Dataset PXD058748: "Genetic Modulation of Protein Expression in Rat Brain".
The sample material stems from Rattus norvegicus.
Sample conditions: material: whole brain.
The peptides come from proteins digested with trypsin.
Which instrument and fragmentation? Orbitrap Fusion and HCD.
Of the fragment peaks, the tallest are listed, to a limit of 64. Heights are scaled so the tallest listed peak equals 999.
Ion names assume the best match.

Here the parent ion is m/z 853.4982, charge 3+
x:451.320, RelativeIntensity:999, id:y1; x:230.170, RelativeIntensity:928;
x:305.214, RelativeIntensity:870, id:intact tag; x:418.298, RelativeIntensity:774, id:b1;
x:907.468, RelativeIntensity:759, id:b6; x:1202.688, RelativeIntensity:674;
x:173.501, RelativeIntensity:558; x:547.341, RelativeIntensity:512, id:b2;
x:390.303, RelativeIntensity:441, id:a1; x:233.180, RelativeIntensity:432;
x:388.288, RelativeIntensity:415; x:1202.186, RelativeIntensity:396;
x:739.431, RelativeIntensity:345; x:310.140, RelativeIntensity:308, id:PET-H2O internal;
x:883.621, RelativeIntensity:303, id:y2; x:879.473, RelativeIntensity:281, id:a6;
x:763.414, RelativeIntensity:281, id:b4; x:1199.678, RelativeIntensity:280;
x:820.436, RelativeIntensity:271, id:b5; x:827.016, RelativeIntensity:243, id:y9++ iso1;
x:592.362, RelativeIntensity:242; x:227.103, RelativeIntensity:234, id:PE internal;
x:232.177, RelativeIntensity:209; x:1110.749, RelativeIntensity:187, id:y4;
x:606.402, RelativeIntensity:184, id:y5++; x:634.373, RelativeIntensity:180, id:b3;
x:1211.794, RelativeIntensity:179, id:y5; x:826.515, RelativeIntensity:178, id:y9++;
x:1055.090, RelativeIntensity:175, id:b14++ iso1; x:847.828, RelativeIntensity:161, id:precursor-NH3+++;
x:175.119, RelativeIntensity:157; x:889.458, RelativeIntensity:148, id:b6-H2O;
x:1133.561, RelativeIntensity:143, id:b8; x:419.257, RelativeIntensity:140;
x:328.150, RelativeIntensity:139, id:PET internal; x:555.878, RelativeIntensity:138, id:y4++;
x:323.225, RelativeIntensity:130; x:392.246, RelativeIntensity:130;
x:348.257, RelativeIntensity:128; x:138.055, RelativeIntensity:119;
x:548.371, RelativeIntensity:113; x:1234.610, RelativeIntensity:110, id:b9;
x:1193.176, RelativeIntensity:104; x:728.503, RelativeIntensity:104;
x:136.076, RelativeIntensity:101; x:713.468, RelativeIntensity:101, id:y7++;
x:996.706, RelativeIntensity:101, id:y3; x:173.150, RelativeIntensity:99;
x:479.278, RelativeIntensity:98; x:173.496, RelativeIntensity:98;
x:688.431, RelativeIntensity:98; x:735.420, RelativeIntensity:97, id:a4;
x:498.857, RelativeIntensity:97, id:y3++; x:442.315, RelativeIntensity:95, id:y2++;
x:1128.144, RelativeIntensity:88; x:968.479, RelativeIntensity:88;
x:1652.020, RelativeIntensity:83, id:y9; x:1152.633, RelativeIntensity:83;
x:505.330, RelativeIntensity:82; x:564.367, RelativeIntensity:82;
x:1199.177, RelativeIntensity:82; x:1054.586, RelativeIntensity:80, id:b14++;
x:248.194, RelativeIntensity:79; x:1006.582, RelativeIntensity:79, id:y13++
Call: [TMTpro]-LESEGSPETLTNLK[TMTpro]K[TMTpro] (99%)
Modifications: a TMTpro tag on the N-terminus, a TMTpro tag on K14 and a TMTpro tag on K15
Elemental formula: C94[13C]21H195N21[15N]6O36
Error: -2.2 ppm
Precursor neutral mass: 2557.473 Da
Order not shown by the fragments: P7-E8